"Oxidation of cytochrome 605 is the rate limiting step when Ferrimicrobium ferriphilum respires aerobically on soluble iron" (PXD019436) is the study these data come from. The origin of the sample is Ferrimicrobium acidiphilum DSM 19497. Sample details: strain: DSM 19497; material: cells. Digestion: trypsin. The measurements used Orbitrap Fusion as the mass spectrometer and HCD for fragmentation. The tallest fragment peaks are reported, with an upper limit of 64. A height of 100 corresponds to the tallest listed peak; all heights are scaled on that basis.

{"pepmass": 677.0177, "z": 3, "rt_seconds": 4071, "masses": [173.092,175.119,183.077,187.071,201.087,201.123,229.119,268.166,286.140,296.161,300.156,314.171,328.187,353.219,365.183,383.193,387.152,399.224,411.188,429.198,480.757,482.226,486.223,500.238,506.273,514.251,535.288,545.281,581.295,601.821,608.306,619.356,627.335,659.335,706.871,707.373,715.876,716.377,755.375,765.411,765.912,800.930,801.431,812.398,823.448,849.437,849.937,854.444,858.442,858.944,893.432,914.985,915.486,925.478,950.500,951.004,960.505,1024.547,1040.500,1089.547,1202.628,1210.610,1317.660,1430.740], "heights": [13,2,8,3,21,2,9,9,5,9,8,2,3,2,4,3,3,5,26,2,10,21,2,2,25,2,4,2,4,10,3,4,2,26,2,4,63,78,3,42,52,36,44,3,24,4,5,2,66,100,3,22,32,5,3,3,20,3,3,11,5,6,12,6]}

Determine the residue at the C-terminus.
That is arginine (R).

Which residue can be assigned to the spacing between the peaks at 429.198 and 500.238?
The difference is 71.040, which corresponds to alanine (A), residue mass 71.037.

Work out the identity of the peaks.
858.944 y15 2+ isotope | 716.377 y12 2+ isotope | 858.442 y15 2+ | 715.876 y12 2+ | 765.912 y13 2+ isotope | 801.431 y14 2+ isotope | 765.411 y13 2+ | 800.930 y14 2+ | 915.486 y16 2+ isotope | 659.335 y11 2+ | 411.188 b4-H2O | 506.273 y4 | 823.448 y7 | 914.985 y16 2+ | 201.087 b2 | 482.226 b5-H2O | 960.505 y8 | 173.092 a2 | 1317.660 y11 | 1089.547 y9 | 601.821 y10 2+ | 480.757 y8 2+ | 229.119 ID internal | 296.161 b3-H2O | 268.166 GLP internal | 183.077 b2-H2O | 300.156 AID internal | 1430.740 y12 | 286.140 DAV internal | 1202.628 y10 | 849.937 y15-NH3 2+ | 399.224 IDAV internal | 581.295 b6-H2O | 849.437 y15-H2O 2+ | 707.373 y12-H2O 2+ isotope | 619.356 y5 | 951.004 y17 2+ isotope | 328.187 VID internal | 187.071 DA internal | 950.500 y17 2+ | 201.123 ID-CO internal | 706.871 y12-H2O 2+ | 500.238 b5 | 545.281 y9 2+ | 314.171 b3 | 175.119 y1 | 429.198 b4

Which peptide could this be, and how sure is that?
* EAIDAVIDLEHFGLPFSR - 0.99